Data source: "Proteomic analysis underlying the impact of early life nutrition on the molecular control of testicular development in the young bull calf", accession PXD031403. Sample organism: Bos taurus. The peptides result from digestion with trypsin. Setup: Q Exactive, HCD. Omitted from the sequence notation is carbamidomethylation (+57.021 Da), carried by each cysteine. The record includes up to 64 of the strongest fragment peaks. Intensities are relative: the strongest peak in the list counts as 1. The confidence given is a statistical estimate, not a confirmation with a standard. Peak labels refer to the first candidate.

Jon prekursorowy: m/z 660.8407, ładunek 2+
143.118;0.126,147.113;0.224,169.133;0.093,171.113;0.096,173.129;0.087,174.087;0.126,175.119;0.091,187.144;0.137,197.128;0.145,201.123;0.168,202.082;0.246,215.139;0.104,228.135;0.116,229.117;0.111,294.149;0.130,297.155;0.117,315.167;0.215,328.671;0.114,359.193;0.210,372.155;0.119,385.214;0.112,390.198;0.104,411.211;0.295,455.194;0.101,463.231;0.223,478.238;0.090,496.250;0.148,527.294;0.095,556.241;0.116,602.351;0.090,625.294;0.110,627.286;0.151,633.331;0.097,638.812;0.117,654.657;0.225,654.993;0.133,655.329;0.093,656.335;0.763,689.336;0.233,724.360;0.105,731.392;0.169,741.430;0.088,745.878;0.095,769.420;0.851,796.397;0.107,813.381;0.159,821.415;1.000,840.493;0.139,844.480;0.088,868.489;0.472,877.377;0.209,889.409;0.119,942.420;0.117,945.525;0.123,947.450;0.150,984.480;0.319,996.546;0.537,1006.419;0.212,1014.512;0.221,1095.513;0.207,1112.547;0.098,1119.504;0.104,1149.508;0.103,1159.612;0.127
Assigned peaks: 147.113 = y1, 390.198 = y3, 602.351 = y5, 731.392 = y6, 844.480 = y7, 945.525 = y8, 229.117 = b2, 655.329 = b6-CH4SO, 201.123 = a2
Peptide: VEM(ox)TLEVLNEK (90%)
Theoretical neutral mass: 1319.6643 Da; Precursor mass error: +2.0 ppm; Explained intensity: 10%; Backbone bonds with an ion: 7 of 10; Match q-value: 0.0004; Protein: Myoferlin (MYOF, F1N3I4); Protein positions: 1950-1960; Residues the ladder does not order: V1-E2, V7-L8, N9-E10
Probably mixed in: RELQELVQYPVEHPDK (3+, m/z 660.68): 359.193 = y3, 496.250 = y4, 527.294 = b4, 625.294 = y5, 656.335 = b5, 724.360 = y6, 769.420 = b6, 821.415 = y7, 868.489 = b7, 984.480 = y8, 996.546 = b8, 1159.612 = b9